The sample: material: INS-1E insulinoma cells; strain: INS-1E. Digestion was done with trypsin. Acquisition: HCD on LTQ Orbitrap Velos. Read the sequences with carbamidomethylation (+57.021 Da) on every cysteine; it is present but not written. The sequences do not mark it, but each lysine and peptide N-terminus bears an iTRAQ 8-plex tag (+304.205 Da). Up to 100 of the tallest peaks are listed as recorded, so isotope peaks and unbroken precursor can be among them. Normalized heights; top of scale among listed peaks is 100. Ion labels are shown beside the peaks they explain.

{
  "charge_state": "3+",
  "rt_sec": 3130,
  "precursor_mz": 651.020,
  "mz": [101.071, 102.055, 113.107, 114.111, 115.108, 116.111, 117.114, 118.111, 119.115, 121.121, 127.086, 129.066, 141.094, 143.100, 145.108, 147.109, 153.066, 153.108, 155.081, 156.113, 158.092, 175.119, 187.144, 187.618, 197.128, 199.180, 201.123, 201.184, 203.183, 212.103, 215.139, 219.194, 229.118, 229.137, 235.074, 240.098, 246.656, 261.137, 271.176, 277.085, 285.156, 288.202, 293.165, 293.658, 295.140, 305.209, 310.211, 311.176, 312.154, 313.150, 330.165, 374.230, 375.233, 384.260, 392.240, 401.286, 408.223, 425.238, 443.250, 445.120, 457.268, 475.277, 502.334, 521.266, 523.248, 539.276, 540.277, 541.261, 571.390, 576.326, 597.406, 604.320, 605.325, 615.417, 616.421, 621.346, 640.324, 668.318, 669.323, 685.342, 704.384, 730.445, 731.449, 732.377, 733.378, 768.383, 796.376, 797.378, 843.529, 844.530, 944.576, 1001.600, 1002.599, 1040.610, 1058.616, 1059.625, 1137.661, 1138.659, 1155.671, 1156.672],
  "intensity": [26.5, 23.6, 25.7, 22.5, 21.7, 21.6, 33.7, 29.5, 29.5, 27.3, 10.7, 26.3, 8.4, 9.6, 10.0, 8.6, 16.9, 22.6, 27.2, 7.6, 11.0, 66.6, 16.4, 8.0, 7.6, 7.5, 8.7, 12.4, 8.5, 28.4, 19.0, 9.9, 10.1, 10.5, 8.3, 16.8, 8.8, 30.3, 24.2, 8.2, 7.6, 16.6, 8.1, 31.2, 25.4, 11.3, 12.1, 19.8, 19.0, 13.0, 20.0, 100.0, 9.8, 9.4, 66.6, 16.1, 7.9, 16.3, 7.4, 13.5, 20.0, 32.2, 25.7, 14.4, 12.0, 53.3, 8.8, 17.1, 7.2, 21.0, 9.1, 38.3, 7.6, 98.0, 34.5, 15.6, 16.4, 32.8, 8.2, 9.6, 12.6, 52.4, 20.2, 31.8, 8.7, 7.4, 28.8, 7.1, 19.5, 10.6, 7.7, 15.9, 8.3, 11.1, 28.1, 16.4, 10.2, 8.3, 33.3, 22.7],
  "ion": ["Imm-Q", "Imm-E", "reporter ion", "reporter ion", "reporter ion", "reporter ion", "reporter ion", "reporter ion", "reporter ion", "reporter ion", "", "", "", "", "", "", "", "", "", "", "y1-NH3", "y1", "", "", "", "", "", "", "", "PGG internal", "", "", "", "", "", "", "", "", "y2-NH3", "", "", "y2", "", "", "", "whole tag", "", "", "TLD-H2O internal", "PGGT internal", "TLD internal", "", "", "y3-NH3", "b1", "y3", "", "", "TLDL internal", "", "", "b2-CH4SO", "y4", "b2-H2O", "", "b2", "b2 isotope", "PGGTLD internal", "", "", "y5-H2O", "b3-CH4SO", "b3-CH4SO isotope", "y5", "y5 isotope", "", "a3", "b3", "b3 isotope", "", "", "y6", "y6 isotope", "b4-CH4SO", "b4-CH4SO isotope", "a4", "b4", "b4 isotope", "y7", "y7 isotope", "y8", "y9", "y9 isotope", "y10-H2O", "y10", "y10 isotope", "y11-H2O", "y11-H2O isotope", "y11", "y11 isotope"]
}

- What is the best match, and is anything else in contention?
  SM(ox)EQPGGTLDLTLIR
Est. probability: 99%
Other possibilities: none

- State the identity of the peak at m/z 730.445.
  m/z 730.445 = y6; the last 6 residues (DLTLIR), charge 1+.